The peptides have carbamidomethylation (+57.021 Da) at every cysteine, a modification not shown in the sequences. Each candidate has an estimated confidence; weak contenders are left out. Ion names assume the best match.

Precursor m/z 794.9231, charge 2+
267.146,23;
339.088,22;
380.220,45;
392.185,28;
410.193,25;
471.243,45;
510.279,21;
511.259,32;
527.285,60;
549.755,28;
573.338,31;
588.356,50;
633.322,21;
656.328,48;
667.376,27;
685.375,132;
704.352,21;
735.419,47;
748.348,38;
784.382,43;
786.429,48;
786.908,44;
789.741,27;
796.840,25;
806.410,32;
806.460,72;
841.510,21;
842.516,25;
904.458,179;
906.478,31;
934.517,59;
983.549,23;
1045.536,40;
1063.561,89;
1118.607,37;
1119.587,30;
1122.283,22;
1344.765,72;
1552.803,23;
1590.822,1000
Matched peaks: 704.352 -> y6 | 904.458 -> y8 | 1118.607 -> y9 | 1344.765 -> y11 | 471.243 -> b4 | 685.375 -> b5 | 667.376 -> b5-H2O | 656.328 -> b11-H2O++
Assignment: DEILK(+86.04)SLDEEAIK
How sure: tentative, 40%
Precursor neutral mass: 1587.832 Da

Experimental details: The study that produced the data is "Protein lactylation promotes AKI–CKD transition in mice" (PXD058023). The sample material stems from Mus musculus. Experimental condition: material: kidney. The enzyme used for digestion was trypsin. The measurements were made on timsTOF Pro. Where isotope peaks gave a fragment's charge, it was converted to its singly charged m/z.